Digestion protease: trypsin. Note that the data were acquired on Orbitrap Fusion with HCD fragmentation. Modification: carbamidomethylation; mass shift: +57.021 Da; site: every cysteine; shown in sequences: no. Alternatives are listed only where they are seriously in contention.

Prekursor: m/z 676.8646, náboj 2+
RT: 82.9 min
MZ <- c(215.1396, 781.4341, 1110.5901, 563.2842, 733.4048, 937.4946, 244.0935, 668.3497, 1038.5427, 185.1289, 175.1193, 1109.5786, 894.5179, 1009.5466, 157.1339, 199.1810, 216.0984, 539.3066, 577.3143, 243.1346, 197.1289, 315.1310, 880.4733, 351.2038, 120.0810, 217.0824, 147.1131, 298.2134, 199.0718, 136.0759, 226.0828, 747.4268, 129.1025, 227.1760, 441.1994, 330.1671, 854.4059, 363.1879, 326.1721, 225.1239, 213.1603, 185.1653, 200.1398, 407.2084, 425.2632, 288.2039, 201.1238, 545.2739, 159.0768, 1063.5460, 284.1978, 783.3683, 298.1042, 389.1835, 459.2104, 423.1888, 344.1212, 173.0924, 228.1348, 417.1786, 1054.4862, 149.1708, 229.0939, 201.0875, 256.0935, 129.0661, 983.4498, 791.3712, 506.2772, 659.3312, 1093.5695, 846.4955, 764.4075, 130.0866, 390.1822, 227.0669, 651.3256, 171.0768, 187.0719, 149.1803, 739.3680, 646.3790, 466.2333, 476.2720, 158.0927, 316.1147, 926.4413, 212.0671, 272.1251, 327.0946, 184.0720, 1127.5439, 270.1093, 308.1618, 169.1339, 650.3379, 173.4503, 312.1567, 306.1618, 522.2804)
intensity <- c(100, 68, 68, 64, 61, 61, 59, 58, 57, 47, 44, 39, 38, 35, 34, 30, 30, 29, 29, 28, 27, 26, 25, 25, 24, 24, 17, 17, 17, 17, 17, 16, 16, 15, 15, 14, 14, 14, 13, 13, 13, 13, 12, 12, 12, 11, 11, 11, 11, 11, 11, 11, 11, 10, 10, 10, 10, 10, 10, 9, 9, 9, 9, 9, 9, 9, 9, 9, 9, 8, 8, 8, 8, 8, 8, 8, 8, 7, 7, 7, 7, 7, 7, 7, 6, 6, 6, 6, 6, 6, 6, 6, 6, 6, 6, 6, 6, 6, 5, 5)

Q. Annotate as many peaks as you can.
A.
  175.1193 y1 +R
  288.2039 y2 +I
  425.2632 y3 +H
  539.3066 y4 +N
  668.3497 y5 +E
  781.4341 y6 +L
  894.5179 y7 +L
  1009.5466 y8 +D
  1110.5901 y9 +T
  243.1346 b2 +EI
  459.2104 b4 +TD
  158.0927 y1-NH3
  522.2804 y4-NH3
  650.3379 y5-H2O
  651.3256 y5-NH3
  764.4075 y6-NH3
  1093.5695 y9-NH3
  225.1239 b2-H2O
  326.1721 b3-H2O
  441.1994 b4-H2O
  215.1396 a2
  312.1567 int. ITD-H2O
  330.1671 int. ITD

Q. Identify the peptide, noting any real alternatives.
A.
- EITDLLENHIR | near certain
Probably mixed in: NEATGFGVAVTMR, charge 2, m/z 676.84; its peaks: b2 244.0935, y2 306.1618, b3 315.1310, y3 407.2084, y4 506.2772, y5 577.3143, y7 733.4048, y8 880.4733, y9 937.4946, y10 1038.5427, y11 1109.5786